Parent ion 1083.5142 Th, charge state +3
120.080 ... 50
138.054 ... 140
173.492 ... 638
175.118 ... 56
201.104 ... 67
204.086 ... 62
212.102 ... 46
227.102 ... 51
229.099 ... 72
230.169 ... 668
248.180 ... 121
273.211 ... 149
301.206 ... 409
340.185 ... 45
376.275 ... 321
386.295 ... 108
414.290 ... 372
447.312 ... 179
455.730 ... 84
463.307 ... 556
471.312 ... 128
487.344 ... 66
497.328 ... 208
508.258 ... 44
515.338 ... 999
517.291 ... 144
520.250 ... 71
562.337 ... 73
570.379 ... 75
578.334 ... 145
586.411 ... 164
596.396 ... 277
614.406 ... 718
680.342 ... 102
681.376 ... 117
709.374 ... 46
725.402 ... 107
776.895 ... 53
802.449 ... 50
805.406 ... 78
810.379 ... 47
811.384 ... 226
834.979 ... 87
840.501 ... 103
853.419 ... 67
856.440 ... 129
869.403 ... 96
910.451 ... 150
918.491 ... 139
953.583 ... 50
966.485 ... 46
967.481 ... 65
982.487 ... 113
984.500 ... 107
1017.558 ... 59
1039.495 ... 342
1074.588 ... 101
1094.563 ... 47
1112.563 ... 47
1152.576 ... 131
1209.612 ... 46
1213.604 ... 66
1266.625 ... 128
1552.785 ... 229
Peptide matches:
  [+229.1629]-YDATMVEINPMVEDSDGAVLC[+57.0215]M[+15.9949]DAK[+229.1629] - secure
Mods: a TMT 6/10/11-plex tag on the N-terminus, carbamidomethylation on C21, oxidation on M22 and a TMT 6/10/11-plex tag on K25
Formula: C131[13C]8H224N30[15N]2O48S4
Calculated monoisotopic mass: 3247.5163 Da
Precursor error: +1.4 ppm
Explained intensity: 28%
Organism: Sus scrofa
Observed mass: 3247.521 Da
Peaks accounted for:
| m/z | ion |
|---|---|
| 376.275 | y1 +K[+229.1629] |
| 447.312 | y2 +A |
| 562.337 | y3 +D |
| 709.374 | y4 +M[+15.9949] |
| 869.403 | y5 +C[+57.0215] |
| 982.487 | y6 +L |
| 1209.612 | y9 +GAV |
| 508.258 | b2 +[+229.1629]-YD |
| 680.342 | b4 +AT |
| 811.384 | b5 +M |
| 910.451 | b6 +V |
| 1039.495 | b7 +E |
| 1152.576 | b8 +I |
| 1266.625 | b9 +N |
| 805.406 | y5-CH4SO |
| 918.491 | y6-CH4SO |
| 1017.558 | y7-CH4SO |
| 230.169 | tag ion |

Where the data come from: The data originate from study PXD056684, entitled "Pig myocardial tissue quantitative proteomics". The sample derives from Sus scrofa domesticus. Sample conditions: strain: Large White; material: myocardial tissue. The digest was prepared with trypsin. These are HCD spectra acquired on Orbitrap Fusion.